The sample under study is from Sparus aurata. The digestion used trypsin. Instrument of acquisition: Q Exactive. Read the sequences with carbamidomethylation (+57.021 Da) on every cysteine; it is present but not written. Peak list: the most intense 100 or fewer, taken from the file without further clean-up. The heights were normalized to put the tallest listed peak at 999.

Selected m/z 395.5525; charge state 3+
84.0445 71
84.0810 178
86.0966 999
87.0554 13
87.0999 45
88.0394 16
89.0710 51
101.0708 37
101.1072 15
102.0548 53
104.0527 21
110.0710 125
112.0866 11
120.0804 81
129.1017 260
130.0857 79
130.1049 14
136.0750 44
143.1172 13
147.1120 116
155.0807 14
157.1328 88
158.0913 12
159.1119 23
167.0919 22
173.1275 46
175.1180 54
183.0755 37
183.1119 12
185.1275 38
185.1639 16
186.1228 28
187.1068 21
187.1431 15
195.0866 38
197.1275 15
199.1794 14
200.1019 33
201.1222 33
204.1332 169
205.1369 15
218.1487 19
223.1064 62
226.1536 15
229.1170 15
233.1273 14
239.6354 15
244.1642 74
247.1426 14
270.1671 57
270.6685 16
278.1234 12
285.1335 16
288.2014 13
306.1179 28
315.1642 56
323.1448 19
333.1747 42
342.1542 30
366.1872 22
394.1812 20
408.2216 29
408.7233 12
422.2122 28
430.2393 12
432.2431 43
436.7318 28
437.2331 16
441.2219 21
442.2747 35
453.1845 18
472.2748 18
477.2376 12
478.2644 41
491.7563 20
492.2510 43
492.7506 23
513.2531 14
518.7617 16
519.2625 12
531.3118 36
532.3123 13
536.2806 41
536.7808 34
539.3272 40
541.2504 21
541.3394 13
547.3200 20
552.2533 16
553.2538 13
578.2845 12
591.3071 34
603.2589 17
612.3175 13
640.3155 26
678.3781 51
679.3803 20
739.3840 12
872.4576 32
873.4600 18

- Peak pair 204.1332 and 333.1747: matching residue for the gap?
  A difference of 129.0415 is observed; it matches glutamate (E), residue mass 129.0426.

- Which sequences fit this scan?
  IAQGHFVVEGK (0.99)

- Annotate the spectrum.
  84.0445  imm E-18
84.0810  imm K-17
86.0966  imm L/I
87.0999  imm L/I iso1
101.0708  imm Q
101.1072  imm K
102.0548  imm E
110.0710  imm H
120.0804  imm F
129.1017  y1-18
130.0857  y1-17
130.1049  y1-18 iso1
147.1120  y1
157.1328  a2
167.0919  y3^2
185.1275  b2
186.1228  y2-18
187.1068  y2-17
195.0866  int. GH
200.1019  int. AQ
201.1222  int. VE-28
204.1332  y2
205.1369  y2 iso1
229.1170  int. VE
247.1426  int. FV
285.1335  int. HF
315.1642  y3-18
323.1448  int. QGH
333.1747  y3
342.1542  int. GHF
394.1812  int. AQGH
408.2216  y7^2
408.7233  y7^2 iso1
432.2431  y4
436.7318  y8^2
437.2331  y8^2 iso1
441.2219  int. GHFV
491.7563  y9-18^2
492.2510  y9-17^2
492.7506  y9-17^2 iso1
531.3118  y5
532.3123  y5 iso1
536.2806  y10^2
536.7808  y10^2 iso1
678.3781  y6
679.3803  y6 iso1
872.4576  y8
873.4600  y8 iso1